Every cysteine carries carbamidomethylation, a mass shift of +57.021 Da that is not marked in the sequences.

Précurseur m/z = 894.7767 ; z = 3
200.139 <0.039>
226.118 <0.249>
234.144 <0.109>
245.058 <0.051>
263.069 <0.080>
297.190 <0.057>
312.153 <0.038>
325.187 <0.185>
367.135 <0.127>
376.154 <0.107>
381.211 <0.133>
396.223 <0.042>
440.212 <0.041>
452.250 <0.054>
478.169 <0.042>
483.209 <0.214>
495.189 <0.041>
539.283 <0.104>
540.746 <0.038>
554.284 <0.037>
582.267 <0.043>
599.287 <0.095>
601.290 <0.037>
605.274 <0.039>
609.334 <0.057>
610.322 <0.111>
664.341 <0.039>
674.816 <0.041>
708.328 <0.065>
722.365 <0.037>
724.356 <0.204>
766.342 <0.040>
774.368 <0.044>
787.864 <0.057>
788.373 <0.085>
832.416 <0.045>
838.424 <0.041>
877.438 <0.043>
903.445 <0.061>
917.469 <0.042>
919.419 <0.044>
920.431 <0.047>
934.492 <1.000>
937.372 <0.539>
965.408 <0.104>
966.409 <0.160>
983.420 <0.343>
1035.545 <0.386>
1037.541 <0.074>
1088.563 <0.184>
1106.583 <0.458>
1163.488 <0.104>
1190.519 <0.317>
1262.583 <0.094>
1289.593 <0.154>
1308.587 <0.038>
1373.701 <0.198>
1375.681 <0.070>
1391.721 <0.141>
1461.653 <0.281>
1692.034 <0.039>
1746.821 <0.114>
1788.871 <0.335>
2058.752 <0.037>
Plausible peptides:
1) MDIIQHGGDPQVGN[Deamidated]LATPINASAFSK (confidence 90%)
Elemental formula: C116H184N32O39S
Precursor mass error: -1.4 ppm
Intensity explained: 43%
Bonds covered: 12 of 25
Precursor neutral mass: 2681.308 Da
Marked peaks: 234.144 -> y2+, 381.211 -> y3+, 452.250 -> y4+, 539.283 -> y5+, 610.322 -> y6+, 724.356 -> y7+, 934.492 -> y9+, 1035.545 -> y10+, 1106.583 -> y11+, 1391.721 -> y14+, 601.290 -> b5+, 674.816 -> b13++, 917.469 -> y9-NH3+, 1088.563 -> y11-H2O+, 1373.701 -> y14-H2O+, 325.187 -> int PQV, 367.135 -> int HGGD, 396.223 -> int PINA, 440.212 -> int DPQV

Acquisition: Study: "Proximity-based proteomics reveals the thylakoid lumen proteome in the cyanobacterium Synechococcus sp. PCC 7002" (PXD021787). Species in the dataset: Synechococcus sp. and Picosynechococcus sp. PCC 7002. Recorded for this sample: strain: PCC 7002; material: cells; medium: A+ medium, 37 °C, continuous light; treatment: biotin-phenol 2.5 mM 30 min then H2O2 10 mM 1 min (APEX2 labelling); extract: streptavidin enrichment of biotinylated proteins, on-bead trypsin digest. Protease: trypsin. Data acquired on Q Exactive HF-X. Where isotope peaks gave a fragment's charge, it was converted to its singly charged m/z.